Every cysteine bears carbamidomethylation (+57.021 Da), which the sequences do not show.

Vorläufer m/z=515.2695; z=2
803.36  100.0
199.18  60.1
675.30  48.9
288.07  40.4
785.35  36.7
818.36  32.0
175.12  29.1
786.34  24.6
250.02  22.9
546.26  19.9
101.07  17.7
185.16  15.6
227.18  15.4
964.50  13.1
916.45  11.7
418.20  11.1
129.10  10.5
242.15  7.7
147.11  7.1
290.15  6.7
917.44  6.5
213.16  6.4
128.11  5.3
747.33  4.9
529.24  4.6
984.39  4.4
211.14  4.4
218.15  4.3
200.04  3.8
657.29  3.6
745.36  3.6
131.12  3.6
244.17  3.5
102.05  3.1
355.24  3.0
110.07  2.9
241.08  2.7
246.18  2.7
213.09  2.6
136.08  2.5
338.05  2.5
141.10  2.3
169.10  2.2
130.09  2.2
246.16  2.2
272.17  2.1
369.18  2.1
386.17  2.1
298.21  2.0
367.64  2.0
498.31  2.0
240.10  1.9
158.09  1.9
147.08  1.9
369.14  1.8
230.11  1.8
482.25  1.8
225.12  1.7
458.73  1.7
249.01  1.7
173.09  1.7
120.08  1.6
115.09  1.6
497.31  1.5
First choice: LLQEQQDR (confident)
Modifications: none; Calculated mass: 1028.5251 Da; Explained intensity: 62%; Backbone bonds with an ion: 7 of 7; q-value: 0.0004; Neutral mass: 1028.524 Da; Residues the ladder does not order: none
Matched peaks: 803.36 -> y6, 199.18 -> a2, 675.30 -> y5, 785.35 -> y6-H2O, 175.12 -> y1, 786.34 -> y6-NH3, 546.26 -> y4, 101.07 -> Imm-Q, 227.18 -> b2, 916.45 -> y7, 418.20 -> y3, 242.15 -> internal LQ, 290.15 -> y2, 529.24 -> y4-NH3, 657.29 -> y5-H2O, 102.05 -> Imm-E, 355.24 -> b3, 386.17 -> internal QEQ, 158.09 -> y1-NH3, 458.73 -> y7^2

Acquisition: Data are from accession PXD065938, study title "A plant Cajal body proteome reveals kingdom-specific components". The sample under study is from Nicotiana benthamiana. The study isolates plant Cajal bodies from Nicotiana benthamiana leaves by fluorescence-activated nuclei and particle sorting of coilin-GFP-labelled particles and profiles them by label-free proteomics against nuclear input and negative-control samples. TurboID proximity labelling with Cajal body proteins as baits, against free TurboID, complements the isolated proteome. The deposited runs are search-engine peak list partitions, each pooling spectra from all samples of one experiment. The sample: material: leaf nuclear fractions and isolated Cajal bodies; extract: fluorescence-activated sorted nuclei and particles, crosslink reversed; method: label-free, Orbitrap Exploris 480, top20 HCD; pooled peak list. Proteins were cut into peptides with trypsin. Where isotope peaks gave a fragment's charge, it was converted to its singly charged m/z.